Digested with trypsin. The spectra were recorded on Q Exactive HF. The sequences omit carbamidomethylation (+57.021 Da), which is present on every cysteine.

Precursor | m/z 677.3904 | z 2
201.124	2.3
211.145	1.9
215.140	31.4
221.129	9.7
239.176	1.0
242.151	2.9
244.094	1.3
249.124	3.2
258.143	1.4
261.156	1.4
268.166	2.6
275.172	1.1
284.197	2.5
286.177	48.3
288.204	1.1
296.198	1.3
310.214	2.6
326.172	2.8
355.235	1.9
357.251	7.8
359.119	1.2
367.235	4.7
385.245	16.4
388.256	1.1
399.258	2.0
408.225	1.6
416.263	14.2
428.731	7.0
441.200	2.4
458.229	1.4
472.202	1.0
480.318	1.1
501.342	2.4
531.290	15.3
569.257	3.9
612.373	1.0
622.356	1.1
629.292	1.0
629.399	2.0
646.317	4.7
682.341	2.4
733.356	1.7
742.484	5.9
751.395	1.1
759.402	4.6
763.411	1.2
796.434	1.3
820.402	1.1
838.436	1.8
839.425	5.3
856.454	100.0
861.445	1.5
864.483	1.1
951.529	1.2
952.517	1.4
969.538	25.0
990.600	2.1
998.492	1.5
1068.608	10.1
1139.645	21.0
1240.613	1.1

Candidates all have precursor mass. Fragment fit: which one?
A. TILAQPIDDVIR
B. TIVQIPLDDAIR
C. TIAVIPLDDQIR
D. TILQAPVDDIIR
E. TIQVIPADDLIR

Candidate C, TIAVIPLDDQIR.

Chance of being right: 99%
Fragment assignments:
288.204 → y2 +IR
416.263 → y3 +Q
531.290 → y4 +D
646.317 → y5 +D
759.402 → y6 +L
856.454 → y7 +P
428.731 → y7++
969.538 → y8 +I
1068.608 → y9 +V
1139.645 → y10 +A
215.140 → b2 +TI
286.177 → b3 +A
385.245 → b4 +V
629.292 → y5-NH3
838.436 → y7-H2O
839.425 → y7-NH3
951.529 → y8-H2O
952.517 → y8-NH3
268.166 → b3-H2O
367.235 → b4-H2O
480.318 → b5-H2O
357.251 → a4
211.145 → internal IP
242.151 → internal QI
244.094 → internal DQ
284.197 → internal IAV
310.214 → internal VIP
326.172 → internal PLD
359.119 → internal DDQ
441.200 → internal PLDD
472.202 → internal LDDQ
569.257 → internal PLDDQ
682.341 → internal PLDDQI